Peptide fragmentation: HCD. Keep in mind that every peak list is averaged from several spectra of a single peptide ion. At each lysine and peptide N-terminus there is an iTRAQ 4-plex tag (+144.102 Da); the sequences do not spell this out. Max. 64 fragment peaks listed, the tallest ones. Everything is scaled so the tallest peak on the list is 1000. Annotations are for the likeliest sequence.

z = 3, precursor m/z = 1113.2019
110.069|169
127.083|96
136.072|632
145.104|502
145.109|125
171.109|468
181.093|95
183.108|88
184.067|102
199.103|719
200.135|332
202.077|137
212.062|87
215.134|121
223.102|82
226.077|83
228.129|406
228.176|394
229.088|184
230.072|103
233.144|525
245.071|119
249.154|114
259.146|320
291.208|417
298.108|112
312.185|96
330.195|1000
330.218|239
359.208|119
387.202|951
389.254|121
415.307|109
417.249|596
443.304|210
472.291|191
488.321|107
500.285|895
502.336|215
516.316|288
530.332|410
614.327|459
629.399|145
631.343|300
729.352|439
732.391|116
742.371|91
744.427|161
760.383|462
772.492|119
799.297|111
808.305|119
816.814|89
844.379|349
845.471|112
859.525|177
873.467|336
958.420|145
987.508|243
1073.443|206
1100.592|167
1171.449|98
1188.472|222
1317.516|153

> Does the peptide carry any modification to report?
No.

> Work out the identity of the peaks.
330.195: y3
387.202: b2
500.285: b3
199.103: internal PT
136.072: imm. Y
417.249: internal SGK
233.144: y2
145.104: cleaved tag
171.109: internal PT-28
614.327: b4
729.352: b5
530.332: internal SGKI
228.129: internal IN
844.379: b6
200.135: internal IN-28
259.146: b1
516.316: internal VSGK
330.218: internal GK
1188.472: b9
443.304: internal GKI
1073.443: b8
472.291: a3
229.088: internal NN
859.525: y7
1317.516: b10
958.420: b7
202.077: internal NS
215.134: y2-18
245.071: internal DE
772.492: y6
359.208: a2
230.072: internal ND
184.067: internal NS-18
1171.449: b9-17
312.185: y3-18
181.093: internal PT-18

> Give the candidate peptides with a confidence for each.
NQINDDNDDENNSYINIEDVSGKIPTI
Reliability: 99%

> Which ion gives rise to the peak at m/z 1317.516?
Ion b10 is the peak at m/z 1317.516: the first 10 residues (NQINDDNDDE), charge 1+.

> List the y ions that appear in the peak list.
y2, y3, y6 and y7.

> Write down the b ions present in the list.
b1, b2, b3, b4, b5, b6, b7, b8, b9 and b10.